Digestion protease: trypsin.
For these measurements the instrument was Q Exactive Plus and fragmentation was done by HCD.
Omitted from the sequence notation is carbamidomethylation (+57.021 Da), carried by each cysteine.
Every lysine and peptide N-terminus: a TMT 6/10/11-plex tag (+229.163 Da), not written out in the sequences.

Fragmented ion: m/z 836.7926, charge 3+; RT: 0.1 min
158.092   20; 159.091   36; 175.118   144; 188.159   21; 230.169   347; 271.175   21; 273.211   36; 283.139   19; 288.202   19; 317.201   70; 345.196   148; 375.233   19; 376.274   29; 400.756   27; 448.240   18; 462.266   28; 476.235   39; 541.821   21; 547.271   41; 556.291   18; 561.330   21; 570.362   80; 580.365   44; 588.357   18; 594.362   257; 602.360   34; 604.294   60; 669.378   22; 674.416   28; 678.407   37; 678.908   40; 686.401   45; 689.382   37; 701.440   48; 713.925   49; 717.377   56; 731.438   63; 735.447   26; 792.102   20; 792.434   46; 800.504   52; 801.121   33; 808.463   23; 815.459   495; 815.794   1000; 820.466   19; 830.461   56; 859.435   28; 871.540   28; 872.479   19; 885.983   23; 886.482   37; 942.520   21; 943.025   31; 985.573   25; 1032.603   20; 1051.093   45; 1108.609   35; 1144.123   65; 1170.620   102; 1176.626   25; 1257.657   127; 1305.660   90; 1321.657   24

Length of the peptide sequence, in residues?
The peptide is 19 residues long.

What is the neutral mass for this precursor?
Subtract 1.00728 from the m/z and multiply the result by 3: 2507.356 Da.

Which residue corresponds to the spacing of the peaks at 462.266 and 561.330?
With a residue mass of 99.068, valine (V) matches the gap of 99.064.

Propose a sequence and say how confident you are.
- DMAGLLKPAACTM[Oxidation]LVSSLR	0.99

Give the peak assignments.
158.092 = y(1)-NH3; 175.118 = y(1); 230.169 = tag ion; 271.175 = y(2)-NH3; 288.202 = y(2); 317.201 = a(1); 345.196 = b(1); 375.233 = y(3); 448.240 = a(2); 462.266 = y(4); 476.235 = b(2); 547.271 = b(3); 561.330 = y(5); 594.362 = b(7)++; 604.294 = b(4); 674.416 = y(6); 678.407 = b(9)++; 678.908 = b(9)++ isotope; 689.382 = a(5); 713.925 = b(10)++; 717.377 = b(5); 815.459 = precursor-CH4SO+++; 815.794 = precursor-CH4SO+++ isotope; 830.461 = b(6); 1257.657 = y(12)-CH4SO; 1321.657 = y(12)

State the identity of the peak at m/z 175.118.
The peak at m/z 175.118 is assigned to y(1), which represents the last residue (R), charge 1+.